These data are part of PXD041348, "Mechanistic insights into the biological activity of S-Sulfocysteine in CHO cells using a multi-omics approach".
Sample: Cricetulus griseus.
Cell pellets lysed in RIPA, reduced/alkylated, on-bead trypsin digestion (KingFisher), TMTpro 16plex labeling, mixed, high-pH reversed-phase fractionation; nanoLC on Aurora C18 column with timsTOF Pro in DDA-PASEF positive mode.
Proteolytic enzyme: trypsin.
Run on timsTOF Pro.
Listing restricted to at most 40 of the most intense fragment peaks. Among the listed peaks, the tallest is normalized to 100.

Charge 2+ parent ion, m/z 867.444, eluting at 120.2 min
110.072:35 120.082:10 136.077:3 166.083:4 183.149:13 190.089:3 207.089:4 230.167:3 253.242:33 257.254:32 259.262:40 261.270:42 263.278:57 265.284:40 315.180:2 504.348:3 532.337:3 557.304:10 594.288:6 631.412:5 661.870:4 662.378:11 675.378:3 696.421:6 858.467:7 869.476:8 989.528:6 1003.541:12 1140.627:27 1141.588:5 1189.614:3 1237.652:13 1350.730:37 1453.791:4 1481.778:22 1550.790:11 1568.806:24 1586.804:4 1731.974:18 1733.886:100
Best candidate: (tmtpro)-NIVQEDHPIMSF (0.99)
Chemical formula: C71[13C]7H121N17[15N]2O23S; Bond coverage: 8 of 11; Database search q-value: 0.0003; Specificity: one end was not made by the enzyme
Fragment annotation: 1733.886 is prec, 1350.730 is b9, 110.072 is imm H, 1568.806 is b11, 1481.778 is b10, 1237.652 is b8, 1003.541 is b6, 1550.790 is b11-H2O, 120.082 is imm F, 594.288 is y5, 631.412 is b3, 166.083 is y1, 532.337 is b2, 504.348 is a2